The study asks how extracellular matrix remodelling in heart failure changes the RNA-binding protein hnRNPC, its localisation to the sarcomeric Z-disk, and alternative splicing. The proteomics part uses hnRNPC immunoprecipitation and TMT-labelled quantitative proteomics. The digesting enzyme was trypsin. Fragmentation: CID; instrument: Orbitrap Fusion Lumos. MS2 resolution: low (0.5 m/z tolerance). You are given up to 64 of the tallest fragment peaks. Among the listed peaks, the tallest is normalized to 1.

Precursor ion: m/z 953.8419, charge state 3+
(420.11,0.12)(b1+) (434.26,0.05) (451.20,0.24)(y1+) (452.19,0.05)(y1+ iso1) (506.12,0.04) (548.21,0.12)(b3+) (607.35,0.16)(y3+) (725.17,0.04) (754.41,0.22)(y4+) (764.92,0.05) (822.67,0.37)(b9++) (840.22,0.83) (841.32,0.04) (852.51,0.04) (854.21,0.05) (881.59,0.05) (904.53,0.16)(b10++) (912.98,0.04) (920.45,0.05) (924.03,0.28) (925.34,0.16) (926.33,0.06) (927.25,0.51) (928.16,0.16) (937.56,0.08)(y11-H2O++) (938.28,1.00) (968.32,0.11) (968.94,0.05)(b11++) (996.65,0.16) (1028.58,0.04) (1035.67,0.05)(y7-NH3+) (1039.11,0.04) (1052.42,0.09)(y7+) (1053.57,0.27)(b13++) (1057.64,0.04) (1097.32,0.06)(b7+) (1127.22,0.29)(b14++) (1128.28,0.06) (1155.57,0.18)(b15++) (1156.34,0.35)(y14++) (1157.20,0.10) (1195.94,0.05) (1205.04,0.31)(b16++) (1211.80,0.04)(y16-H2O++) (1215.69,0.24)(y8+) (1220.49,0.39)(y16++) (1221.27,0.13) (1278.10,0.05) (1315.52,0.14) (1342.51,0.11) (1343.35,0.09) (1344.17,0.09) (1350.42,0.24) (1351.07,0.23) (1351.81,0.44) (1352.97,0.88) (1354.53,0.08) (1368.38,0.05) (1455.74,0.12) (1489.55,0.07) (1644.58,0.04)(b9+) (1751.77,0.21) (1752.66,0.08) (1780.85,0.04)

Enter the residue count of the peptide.
17 residues long.

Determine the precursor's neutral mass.
2858.504 Da = 3 × (m/z − 1.00728).

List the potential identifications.
[TMTpro]-DGAPYC[Carbamidomethyl]EK[TMTpro]DYQGLFGVK[TMTpro]
Confidence: high, 99%

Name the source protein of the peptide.
Actin-binding LIM protein 1 (ABLIM1, O14639), residues 268 to 284.

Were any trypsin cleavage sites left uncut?
1 missed: after K8.

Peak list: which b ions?
b1, b3, b7, b9, b10, b11, b13, b14, b15 and b16.

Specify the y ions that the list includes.
y1, y3, y4, y7, y8, y14 and y16.